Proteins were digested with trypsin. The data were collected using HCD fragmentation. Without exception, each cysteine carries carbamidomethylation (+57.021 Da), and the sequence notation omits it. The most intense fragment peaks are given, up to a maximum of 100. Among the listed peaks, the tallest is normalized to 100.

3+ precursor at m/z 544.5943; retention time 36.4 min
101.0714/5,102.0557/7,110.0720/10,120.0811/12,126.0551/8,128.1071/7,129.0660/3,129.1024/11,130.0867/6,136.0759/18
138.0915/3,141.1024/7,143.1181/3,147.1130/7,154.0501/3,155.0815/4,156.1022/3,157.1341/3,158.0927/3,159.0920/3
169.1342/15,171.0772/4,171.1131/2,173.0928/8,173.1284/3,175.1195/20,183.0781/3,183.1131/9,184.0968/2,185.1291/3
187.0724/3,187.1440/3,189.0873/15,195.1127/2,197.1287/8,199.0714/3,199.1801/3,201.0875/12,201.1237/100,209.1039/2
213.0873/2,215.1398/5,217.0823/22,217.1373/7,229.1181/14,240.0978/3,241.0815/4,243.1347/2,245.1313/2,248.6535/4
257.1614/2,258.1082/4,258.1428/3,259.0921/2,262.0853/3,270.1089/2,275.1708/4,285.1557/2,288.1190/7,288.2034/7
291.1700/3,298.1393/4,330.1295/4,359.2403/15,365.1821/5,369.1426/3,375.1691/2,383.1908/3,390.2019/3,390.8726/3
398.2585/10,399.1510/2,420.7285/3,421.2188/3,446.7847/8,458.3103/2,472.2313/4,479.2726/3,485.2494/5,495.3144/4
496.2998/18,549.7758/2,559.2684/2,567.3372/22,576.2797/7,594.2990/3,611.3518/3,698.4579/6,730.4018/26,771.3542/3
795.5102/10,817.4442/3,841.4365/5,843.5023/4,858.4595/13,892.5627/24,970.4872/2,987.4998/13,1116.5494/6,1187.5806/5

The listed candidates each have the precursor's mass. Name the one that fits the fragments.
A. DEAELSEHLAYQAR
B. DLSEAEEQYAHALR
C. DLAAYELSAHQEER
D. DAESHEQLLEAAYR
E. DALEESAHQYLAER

It's B: DLSEAEEQYAHALR. The b and y ion matches total 3 for A, 13 for B, 3 for C, 3 for D and 4 for E.

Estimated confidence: 0.99
Fragment matches:
immonium Q 101.0714
immonium E 102.0557
immonium H 110.0720
immonium Y 136.0759
AL-CO internal 157.1341
y1-NH3+ 158.0927
EA-CO internal 173.0928
y1+ 175.1195
EA-H2O internal 183.0781
AL internal 185.1291
SE-CO internal 189.0873
SE-H2O internal 199.0714
EA internal 201.0875
a2+ 201.1237
AH internal 209.1039
SE internal 217.0823
b2+ 229.1181
EQ-H2O internal 240.0978
EE-H2O internal 241.0815
y4++ 248.6535
EQ internal 258.1082
EE internal 259.0921
SEA-H2O internal 270.1089
SEA internal 288.1190
y2+ 288.2034
b3-H2O+ 298.1393
EAE internal 330.1295
y3+ 359.2403
y7-NH3++ 421.2188
y4-NH3+ 479.2726
y8-H2O++ 485.2494
y4+ 496.2998
y9-H2O++ 549.7758
y5+ 567.3372
y10++ 594.2990
y6+ 730.4018
y7-NH3+ 841.4365
y7+ 858.4595
y8+ 987.4998
y9+ 1116.5494
y10+ 1187.5806